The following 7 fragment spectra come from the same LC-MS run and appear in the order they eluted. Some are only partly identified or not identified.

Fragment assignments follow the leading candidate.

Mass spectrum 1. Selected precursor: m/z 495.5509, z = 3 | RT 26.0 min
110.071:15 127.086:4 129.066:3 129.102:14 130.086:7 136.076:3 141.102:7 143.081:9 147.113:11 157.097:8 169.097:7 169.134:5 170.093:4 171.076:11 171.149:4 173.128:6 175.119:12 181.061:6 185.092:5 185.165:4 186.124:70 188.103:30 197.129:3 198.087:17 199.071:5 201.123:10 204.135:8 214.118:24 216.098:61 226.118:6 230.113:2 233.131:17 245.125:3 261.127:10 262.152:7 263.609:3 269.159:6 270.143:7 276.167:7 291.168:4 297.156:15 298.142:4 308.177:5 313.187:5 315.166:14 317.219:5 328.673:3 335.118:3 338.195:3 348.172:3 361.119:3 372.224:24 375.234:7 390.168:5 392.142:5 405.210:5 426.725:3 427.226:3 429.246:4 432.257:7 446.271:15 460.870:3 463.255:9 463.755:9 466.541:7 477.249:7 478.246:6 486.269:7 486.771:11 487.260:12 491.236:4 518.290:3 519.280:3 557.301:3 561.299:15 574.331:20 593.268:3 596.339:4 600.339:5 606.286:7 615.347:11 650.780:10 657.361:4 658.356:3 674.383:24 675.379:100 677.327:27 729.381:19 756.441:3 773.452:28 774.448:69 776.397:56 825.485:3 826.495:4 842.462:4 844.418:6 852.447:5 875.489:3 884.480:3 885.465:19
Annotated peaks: 729.38 y6, 110.07 H immonium, 175.12 y1, 615.35 y5, 650.78 y11++, 157.10 a2, 276.17 y2, 466.54 y12+++, 844.42 y7, 405.21 y3, 308.18 y5++, 185.09 b2, 491.24 y8++, 518.29 y4, 593.27 y10++
Peptide candidates:
1. SPDCTHDNPLETR - high
Mods: none | Formula: C59H93N19O24S | Cleavages seen: 11 of 12 | Residues whose order the peaks leave open: C4-T5

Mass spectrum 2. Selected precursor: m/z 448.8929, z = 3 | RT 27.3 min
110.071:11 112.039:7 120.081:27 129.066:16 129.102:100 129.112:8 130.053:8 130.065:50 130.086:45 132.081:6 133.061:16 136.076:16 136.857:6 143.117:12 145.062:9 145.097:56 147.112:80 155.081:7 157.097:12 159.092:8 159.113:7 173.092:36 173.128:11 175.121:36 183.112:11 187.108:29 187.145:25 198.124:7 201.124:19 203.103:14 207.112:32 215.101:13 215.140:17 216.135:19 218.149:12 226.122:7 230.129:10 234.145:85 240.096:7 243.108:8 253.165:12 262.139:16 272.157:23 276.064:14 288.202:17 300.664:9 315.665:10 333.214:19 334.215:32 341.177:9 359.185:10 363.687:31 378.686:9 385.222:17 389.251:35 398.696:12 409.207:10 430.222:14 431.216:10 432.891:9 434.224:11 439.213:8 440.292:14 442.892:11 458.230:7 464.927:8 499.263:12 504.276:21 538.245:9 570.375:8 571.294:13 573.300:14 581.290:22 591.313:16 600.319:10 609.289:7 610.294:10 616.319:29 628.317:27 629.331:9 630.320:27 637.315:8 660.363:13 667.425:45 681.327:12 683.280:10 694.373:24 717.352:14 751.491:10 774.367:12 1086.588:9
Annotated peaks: 175.12 y1, 389.25 y3, 628.32 b5, 630.32 y6, 504.28 y4, 385.22 b3, 288.20 y2, 717.35 y7, 573.30 y5, 571.29 b4, 774.37 y8, 253.17 b2-NH3, 442.89 prec-H2O+++, 359.19 y7++, 315.67 y6++, 538.25 y10++, 378.69 y8-H2O++, 159.09 W immonium, 129.11 R immonium
Peptide candidates:
1. IRDWGSGS[Dehydrated]DTLR - moderate
2. IRDWGS[Dehydrated]GSDTLR - very low

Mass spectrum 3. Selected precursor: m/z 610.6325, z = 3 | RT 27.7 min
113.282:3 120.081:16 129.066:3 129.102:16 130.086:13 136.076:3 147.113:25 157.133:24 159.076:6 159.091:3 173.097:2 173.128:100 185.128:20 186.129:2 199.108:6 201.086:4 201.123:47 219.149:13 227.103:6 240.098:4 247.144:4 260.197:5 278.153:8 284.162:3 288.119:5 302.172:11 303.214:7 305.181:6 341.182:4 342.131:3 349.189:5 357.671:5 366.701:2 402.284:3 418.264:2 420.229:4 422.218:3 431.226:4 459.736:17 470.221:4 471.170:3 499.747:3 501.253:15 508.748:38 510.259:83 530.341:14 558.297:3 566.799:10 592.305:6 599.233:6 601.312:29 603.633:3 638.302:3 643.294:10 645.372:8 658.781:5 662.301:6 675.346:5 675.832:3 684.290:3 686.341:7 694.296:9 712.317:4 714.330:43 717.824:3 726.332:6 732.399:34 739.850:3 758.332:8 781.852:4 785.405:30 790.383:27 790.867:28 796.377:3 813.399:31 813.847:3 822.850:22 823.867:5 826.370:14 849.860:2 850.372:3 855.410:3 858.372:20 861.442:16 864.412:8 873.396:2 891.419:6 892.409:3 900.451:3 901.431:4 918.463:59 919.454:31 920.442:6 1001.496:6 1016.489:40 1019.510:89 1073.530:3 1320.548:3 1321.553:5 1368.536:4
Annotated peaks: 201.12 y2-NH3, 714.33 b6, 1016.49 y9, 508.75 y9++, 813.40 b7, 785.41 a7, 147.11 y1, 129.10 y1-H2O, 130.09 y1-NH3, 643.29 b5, 686.34 a6, 305.18 y3, 599.23 int(PEDEQ), 357.67 b6++, 901.43 y8-H2O, 712.32 int(PEDEQI), 796.38 b7-NH3, 159.09 W immonium, 342.13 int(PED), 471.17 int(PEDE), 499.75 y9-H2O++, 418.26 y4
Peptide candidates:
1. WRNGEAVPEDEQISAK via the M+1 peak - very high
Mods: none | Formula: C78H121N23O28 | Cleavages seen: 6 of 15 | Residues whose order the peaks leave open: W1-E5, P8-Q12, S14-A15

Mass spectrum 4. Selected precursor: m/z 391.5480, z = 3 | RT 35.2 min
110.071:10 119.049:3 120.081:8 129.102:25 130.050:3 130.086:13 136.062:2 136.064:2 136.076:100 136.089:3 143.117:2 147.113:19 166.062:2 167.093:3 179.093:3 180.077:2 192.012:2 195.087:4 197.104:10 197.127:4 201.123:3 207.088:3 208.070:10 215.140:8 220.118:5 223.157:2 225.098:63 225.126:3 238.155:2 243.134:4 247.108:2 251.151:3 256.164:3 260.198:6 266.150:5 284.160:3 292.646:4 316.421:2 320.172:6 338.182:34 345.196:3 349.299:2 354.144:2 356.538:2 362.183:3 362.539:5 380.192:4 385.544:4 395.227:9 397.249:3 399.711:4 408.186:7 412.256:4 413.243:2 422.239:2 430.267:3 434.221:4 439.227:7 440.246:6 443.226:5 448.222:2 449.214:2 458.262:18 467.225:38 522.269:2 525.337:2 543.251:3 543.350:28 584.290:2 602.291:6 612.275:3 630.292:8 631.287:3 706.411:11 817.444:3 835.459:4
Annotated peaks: 136.08 Y immonium, 225.10 b2, 467.23 b4, 338.18 b3, 543.35 y5, 129.10 y1-H2O, 147.11 y1, 130.09 y1-NH3, 706.41 y6, 110.07 H immonium, 197.10 a2, 630.29 b5, 215.14 int(LE-CO), 439.23 a4, 260.20 y2, 320.17 b3-H2O, 602.29 a5, 266.15 int(LST[Dehydrated]-H2O), 362.54 y9+++, 835.46 y7, 243.13 int(LE), 385.54 prec-H2O+++, 380.19 int(HLE), 412.26 y4-H2O, 197.13 int(T[Dehydrated]L), 284.16 int(LST[Dehydrated]), 817.44 y7-H2O, 345.20 y6-NH3++, 251.15 int(HL), 207.09 b2-H2O, 201.12 int(LS), 430.27 y4, 362.18 int(HLE-H2O), 612.28 b5-H2O, 525.34 y5-H2O, 449.21 b4-H2O, 448.22 b8-H2O++, 223.16 int(HL-CO), 413.24 y4-NH3
Peptide candidates:
1. SHLEYLST[Dehydrated]LK - low
2. SHLEYLS[Dehydrated]TLK - very low
Protein's organism: Mus musculus

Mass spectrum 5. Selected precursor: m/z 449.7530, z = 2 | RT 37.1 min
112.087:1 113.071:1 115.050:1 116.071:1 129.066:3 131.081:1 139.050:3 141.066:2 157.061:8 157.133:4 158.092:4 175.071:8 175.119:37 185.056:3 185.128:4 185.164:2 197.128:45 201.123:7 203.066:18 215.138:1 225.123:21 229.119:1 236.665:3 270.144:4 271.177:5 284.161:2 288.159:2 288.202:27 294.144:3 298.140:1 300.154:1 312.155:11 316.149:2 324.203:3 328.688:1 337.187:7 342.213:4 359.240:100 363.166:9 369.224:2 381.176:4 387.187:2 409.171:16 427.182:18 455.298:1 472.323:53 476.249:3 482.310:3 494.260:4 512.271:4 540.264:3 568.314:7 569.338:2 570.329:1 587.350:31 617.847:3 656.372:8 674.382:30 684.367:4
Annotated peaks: 359.24 y3, 472.32 y4, 197.13 a2, 175.12 y1, 587.35 y5, 674.38 y6, 288.20 y2, 225.12 b2, 203.07 int(SD), 427.18 b4, 409.17 b4-H2O, 312.16 b3, 175.07 int(SD-CO), 656.37 y6-H2O, 201.12 int(LS), 271.18 y2-NH3, 512.27 a5, 185.13 int(IA), 157.13 int(IA-CO), 342.21 y3-NH3, 158.09 y1-NH3, 236.67 y4++, 294.14 b3-H2O, 540.26 b5, 185.06 int(SD-H2O), 316.15 int(LSD), 569.34 y5-H2O, 387.19 int(SDIA), 284.16 a3, 229.12 int(DI), 455.30 y4-NH3, 300.15 int(DIA), 298.14 int(LSD-H2O), 570.33 y5-NH3, 112.09 R-NH3 immonium, 328.69 y6-H2O++
Peptide candidates:
1. E[Dehydrated]LSDIALR - moderate

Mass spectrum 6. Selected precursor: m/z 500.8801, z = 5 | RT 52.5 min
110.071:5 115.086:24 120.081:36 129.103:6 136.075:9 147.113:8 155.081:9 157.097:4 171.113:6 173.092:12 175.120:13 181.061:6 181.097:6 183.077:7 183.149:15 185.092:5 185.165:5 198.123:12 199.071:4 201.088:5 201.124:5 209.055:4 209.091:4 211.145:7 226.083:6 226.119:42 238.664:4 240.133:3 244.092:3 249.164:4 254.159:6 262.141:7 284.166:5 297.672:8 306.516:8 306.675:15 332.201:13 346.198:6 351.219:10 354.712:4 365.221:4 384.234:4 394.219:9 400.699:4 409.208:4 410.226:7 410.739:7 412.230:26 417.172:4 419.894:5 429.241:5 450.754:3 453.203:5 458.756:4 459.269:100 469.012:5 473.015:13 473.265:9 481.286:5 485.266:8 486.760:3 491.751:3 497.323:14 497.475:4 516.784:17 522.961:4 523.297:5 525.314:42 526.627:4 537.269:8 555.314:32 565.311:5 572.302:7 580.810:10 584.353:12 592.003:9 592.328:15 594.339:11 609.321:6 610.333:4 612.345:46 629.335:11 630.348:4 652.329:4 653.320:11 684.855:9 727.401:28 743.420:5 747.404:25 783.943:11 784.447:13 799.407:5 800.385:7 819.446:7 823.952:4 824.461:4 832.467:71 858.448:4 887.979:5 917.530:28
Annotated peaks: 459.27 y8++, 832.47 y15++, 612.35 b6, 525.31 b5, 226.12 int(PQ), 120.08 F immonium, 555.31 y15+++, 727.40 y13++, 917.53 y8, 412.23 b4, 516.78 y9++, 183.15 int(PL-CO), 306.68 b6++, 497.32 a5, 784.45 y14++ isotope, 175.12 y1, 198.12 int(PQ-CO), 584.35 a6, 783.94 y14++, 629.34 y11++, 594.34 b6-H2O, 580.81 y10++, 394.22 b4-H2O, 155.08 int(PG), 297.67 b6-H2O++, 485.27 y13+++, 306.52 y8+++, 572.30 y10-NH3++, 410.74 y7++, 819.45 b8-H2O, 410.23 b8-H2O++, 211.15 int(PL), 181.10 int(T[Dehydrated]P), 346.20 b7-H2O++, 254.16 b2, 419.89 y11+++, 523.30 y14+++ isotope, 565.31 y4, 185.09 int(SP), 201.12 int(LS), 887.98 y16-NH3++, 458.76 b9-H2O++, 824.46 y15-NH3++ isotope, 497.48 prec-NH3^5, 522.96 y14+++, 823.95 y15-NH3++, 630.35 y17+++, 157.10 int(SP-CO), 384.23 a4, 450.75 y8-NH3++, 244.09 int(QD), 240.13 int(PAA)
Peptide candidates:
1. RPGTLSPQPLLT[Dehydrated]PQDPAALSFRR - high
Mods: dehydration on T12 | Formula: C112H182N34O31 | Cleavages seen: 14 of 22 | Protein's organism: Mus musculus | Residues whose order the peaks leave open: R1-P2, G3-T4, P7-Q8, L11-T12, A17-L19, S20-R22

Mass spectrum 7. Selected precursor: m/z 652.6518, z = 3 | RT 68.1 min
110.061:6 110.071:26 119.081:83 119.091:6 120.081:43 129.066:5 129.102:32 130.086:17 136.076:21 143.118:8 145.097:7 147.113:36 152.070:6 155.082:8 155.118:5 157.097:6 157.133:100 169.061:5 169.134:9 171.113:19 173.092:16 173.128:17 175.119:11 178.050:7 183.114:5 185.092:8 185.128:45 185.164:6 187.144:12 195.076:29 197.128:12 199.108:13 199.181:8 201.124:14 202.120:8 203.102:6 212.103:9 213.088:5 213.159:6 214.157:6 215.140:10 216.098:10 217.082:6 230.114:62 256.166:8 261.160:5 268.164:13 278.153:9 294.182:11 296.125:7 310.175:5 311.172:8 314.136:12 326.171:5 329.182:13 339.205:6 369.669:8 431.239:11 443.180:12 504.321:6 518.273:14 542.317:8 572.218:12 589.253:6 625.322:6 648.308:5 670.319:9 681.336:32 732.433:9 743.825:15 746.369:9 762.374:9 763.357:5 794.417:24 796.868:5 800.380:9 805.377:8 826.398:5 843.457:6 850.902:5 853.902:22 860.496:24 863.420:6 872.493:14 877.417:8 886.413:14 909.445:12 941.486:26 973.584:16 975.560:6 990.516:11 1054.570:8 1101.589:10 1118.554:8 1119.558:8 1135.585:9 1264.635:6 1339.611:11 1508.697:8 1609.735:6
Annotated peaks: none made
Peptide candidates: no reliable match

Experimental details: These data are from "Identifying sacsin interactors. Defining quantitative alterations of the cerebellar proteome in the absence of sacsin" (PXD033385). Organisms in this study: Homo sapiens and Mus musculus. Digestion: trypsin. Spectra were acquired by HCD fragmentation.